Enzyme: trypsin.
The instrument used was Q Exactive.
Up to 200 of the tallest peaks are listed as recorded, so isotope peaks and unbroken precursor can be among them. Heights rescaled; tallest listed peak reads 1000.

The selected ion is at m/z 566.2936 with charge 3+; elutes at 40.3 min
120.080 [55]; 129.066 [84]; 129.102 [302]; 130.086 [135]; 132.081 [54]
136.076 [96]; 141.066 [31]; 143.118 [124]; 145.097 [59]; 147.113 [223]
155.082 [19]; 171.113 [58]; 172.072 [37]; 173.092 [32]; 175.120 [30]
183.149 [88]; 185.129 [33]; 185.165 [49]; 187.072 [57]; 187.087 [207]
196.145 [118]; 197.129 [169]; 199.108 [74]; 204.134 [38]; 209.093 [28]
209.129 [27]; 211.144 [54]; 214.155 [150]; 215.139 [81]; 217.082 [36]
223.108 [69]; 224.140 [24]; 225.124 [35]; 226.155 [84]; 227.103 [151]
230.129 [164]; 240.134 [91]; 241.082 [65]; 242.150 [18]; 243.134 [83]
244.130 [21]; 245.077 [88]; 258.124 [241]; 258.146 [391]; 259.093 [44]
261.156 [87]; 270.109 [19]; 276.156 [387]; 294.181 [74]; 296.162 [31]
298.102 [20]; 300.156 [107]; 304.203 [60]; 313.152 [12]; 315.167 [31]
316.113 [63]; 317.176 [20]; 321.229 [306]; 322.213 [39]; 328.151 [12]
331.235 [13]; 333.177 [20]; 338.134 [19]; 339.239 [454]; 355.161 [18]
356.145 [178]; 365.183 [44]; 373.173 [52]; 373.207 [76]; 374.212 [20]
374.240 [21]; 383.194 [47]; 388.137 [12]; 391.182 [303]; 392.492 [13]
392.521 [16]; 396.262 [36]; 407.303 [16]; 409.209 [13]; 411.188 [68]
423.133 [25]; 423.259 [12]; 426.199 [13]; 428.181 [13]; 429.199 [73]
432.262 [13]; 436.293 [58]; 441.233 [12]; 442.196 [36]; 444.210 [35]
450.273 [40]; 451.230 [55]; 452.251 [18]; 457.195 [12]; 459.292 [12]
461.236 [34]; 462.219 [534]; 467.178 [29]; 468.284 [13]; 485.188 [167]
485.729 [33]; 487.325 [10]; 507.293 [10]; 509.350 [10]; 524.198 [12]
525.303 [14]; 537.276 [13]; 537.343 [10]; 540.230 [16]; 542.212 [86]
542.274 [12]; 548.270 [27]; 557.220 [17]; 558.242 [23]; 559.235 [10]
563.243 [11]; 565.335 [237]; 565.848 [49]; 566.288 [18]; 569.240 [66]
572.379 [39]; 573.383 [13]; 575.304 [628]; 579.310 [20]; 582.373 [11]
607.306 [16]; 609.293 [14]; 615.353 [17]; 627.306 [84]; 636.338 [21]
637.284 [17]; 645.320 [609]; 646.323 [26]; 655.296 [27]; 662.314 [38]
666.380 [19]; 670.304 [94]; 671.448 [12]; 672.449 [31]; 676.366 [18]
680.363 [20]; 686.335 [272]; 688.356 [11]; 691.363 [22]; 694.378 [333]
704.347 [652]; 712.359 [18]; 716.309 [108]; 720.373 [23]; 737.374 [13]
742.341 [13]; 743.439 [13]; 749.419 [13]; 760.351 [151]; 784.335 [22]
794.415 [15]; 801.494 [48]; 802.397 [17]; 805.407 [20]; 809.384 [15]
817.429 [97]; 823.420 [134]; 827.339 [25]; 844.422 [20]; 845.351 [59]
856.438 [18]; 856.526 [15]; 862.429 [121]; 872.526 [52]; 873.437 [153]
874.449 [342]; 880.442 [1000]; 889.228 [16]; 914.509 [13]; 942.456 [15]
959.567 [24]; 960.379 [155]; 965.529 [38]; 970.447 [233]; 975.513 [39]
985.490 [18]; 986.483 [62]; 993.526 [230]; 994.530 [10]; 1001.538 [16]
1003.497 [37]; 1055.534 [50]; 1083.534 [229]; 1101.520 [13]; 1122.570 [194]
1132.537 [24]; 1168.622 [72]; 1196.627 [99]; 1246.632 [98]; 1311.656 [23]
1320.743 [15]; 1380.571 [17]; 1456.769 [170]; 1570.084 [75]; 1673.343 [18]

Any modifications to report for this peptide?
Modifications to report: none.

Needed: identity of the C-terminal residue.
Lysine, written K.

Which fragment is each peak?
y1+ +K: 147.11
y2+ +E: 276.16
y3+ +D: 391.18
y4+ +A: 462.22
y5+ +L: 575.30
y6+ +E: 704.35
y7+ +L: 817.43
y8+ +G: 874.45
y9+ +E: 1003.50
y10+ +E: 1132.54
b2+ +KP: 226.16
b3+ +I: 339.24
b4+ +P: 436.29
b6+ +EE: 694.38
b7+ +E: 823.42
b8+ +G: 880.44
b9+ +L: 993.53
b10+ +E: 1122.57
y1-H2O+: 129.10
y1-NH3+: 130.09
y2-H2O+: 258.15
y3-H2O+: 373.17
y3-H2O++: 187.09
y4-H2O+: 444.21
y6-H2O+: 686.34
y8-H2O+: 856.44
y9-H2O+: 985.49
b2-NH3+: 209.13
b3-H2O+: 321.23
b3-NH3+: 322.21
b6-H2O+: 676.37
b7-H2O+: 805.41
b8-H2O+: 862.43
b9-H2O+: 975.51
a6+: 666.38
a9+: 965.53
internal GL-CO: 143.12
internal GL: 171.11
internal PI-CO: 183.15
internal LA: 185.13
internal EG: 187.07
internal PE-CO: 199.11
internal PE-H2O: 209.09
internal PI: 211.14
internal LE-CO: 215.14
internal DE-CO: 217.08
internal LE-H2O: 225.12
internal PE: 227.10
internal EE-H2O: 241.08
internal LE: 243.13
internal DE: 245.08
internal EE: 259.09
internal EEG-H2O: 298.10
internal EGL: 300.16
internal EEG: 316.11
internal PEE-H2O: 338.13
internal PEE: 356.15
internal EEE: 388.14
internal EEGL: 429.20
internal PEEE: 485.19
internal PEEEG: 542.21
internal PEEEGL: 655.30
b9+ 13C: 994.53

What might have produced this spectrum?
KPIPEEEGLELADEK
Est. probability: 0.99
Likely also present: AWIDPSGAEGK (2+), giving y2+ 204.13, b2+ 258.12, y3+ 333.18, y5+ 461.24, y6+ 548.27, y7+ 645.32, y8+ 760.35, y9+ 873.44